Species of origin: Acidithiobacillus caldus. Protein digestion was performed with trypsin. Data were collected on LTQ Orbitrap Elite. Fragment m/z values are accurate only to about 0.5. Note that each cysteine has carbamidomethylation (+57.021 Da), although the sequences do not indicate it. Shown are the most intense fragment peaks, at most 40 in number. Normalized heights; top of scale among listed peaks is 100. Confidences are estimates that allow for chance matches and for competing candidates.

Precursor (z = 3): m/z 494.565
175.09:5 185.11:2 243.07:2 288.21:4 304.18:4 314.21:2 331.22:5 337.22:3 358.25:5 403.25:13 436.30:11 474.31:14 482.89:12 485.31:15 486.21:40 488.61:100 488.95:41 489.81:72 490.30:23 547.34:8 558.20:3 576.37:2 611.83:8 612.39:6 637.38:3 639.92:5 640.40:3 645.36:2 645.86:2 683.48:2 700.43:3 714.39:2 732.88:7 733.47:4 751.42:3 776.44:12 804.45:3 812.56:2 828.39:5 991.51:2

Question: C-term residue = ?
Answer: R, that is, arginine.

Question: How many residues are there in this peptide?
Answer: 12 residues.

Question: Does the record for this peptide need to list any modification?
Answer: No.

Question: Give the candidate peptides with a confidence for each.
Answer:
1. QMEDARNYAVER	0.99

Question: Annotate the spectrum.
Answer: 175.09 y1+; 304.18 y2+; 403.25 y3+; 474.31 y4+; 637.38 y5+; 751.42 y6+; 547.34 y9++; 611.83 y10++; 733.47 y6-H2O+; 243.07 b2-NH3+; 486.21 b4-H2O+; 558.20 b5-NH3+; 714.39 b6-NH3+; 828.39 b7-NH3+; 645.36 b11-H2O++; 488.61 precursor-H2O+++

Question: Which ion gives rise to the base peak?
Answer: The identity of the m/z 488.61 peak is precursor-H2O+++: the whole peptide after loss of water.

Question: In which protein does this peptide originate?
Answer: Protein GrpE (grpE, A0A1E7YX74), residues 61 to 72.

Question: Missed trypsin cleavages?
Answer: The enzyme failed to cut after R6, giving a count of 1.

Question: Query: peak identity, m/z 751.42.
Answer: The signal at m/z 751.42 is annotated y6+: the last 6 residues (NYAVER), charge 1+.